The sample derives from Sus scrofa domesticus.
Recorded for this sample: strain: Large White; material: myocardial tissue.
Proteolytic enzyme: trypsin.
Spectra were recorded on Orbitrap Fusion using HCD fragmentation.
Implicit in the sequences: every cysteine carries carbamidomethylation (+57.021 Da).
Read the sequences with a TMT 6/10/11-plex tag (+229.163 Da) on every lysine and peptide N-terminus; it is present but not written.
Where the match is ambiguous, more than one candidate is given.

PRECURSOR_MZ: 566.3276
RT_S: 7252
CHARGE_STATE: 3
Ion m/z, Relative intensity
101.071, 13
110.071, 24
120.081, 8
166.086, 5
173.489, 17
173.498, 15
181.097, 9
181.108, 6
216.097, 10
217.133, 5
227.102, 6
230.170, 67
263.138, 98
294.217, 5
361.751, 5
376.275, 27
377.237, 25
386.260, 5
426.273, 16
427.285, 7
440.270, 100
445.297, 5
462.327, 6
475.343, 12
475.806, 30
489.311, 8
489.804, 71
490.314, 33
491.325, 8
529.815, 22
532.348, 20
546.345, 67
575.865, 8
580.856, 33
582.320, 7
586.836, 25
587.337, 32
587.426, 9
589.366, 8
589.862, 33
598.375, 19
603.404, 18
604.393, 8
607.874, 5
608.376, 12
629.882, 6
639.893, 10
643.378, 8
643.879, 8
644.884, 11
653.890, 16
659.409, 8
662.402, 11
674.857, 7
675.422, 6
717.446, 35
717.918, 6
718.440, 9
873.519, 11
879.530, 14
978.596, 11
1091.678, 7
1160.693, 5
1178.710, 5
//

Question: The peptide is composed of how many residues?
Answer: The peptide has 10 residues.

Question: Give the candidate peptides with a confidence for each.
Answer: KYEVLSQQPF (prob. 99%)

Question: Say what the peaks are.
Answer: 440.270 [b_3(2+)], 263.138 [y_2], 489.804 [b_4(2+)], 546.345 [b_5(2+)], 230.170 [intact tag], 580.856 [b_6-H2O(2+)], 589.862 [b_6(2+)], 653.890 [b_7(2+)], 879.530 [b_3], 101.071 [imm(Q)], 644.884 [b_7-H2O(2+)], 978.596 [b_4], 216.097 [int(SQ)], 587.426 [b_1], 120.081 [imm(F)], 1091.678 [b_5], 717.918 [b_8(2+)], 166.086 [y_1], 1178.710 [b_6], 294.217 [b_1(2+)], 1160.693 [b_6-H2O]

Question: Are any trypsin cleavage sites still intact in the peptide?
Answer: It contains 1, located after K1.

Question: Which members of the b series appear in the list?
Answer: b1, b3, b4, b5, b6, b7 and b8.